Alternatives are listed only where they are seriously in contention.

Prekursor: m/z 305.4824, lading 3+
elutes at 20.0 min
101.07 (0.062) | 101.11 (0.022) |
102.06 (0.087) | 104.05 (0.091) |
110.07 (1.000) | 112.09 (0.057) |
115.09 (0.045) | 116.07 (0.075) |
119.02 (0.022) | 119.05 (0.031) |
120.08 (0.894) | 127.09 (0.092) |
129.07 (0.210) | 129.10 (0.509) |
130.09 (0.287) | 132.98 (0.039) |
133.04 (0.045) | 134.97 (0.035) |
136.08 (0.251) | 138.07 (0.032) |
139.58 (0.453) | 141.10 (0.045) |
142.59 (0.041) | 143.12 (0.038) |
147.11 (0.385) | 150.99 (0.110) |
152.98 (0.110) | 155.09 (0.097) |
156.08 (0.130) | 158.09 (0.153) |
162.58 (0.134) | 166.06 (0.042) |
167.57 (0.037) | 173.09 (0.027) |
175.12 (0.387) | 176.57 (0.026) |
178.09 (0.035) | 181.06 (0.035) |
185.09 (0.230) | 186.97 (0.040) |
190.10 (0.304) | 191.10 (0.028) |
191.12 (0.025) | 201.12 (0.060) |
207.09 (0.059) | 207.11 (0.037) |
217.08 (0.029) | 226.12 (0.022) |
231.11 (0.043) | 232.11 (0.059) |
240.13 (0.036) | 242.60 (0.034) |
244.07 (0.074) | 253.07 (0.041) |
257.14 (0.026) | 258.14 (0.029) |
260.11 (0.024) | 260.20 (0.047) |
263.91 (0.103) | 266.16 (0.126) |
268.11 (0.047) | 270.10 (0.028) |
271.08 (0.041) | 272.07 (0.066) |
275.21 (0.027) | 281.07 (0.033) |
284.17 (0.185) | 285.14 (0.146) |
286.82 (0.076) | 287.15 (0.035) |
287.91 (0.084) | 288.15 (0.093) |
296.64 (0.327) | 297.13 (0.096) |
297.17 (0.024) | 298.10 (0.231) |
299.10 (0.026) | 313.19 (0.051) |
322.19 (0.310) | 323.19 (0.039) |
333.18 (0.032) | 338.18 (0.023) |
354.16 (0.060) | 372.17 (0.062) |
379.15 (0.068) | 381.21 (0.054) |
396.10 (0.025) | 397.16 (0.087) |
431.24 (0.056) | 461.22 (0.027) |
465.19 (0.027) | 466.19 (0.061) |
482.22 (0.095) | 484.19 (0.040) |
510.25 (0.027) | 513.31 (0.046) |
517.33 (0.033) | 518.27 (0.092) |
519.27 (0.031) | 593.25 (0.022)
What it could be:
- HC(cam)VSFHK [firm, 99%]
Calculated monoisotopic mass: 913.4229 Da; Precursor error: +2.7 ppm; Explained intensity: 41%; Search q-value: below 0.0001; Precursor neutral mass: 913.425 Da; Residues whose order the peaks leave open: H1-C2
Assignments: 147.11 is y1 | 284.17 is y2 | 142.59 is y2^2 | 431.24 is y3 | 518.27 is y4 | 298.10 is b2 | 397.16 is b3 | 484.19 is b4 | 242.60 is b4^2 | 129.10 is y1-H2O | 130.09 is y1-NH3 | 266.16 is y2-H2O | 379.15 is b3-H2O | 466.19 is b4-H2O | 270.10 is a2 | 354.16 is internal-SFH-H2O | 372.17 is internal-SFH | 101.11 is K immonium | 110.07 is H immonium | 120.08 is F immonium | 133.04 is C(cam) immonium

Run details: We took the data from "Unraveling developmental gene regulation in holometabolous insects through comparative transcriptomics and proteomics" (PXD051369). Taxon: Bombyx mori. Conditions of this sample: material: whole animal; time: pupa, day 3 post-pupation; stage: pupa. Peptides were generated by digestion with trypsin. Mass spectrometer: Orbitrap Exploris 480. Fragmentation method: HCD.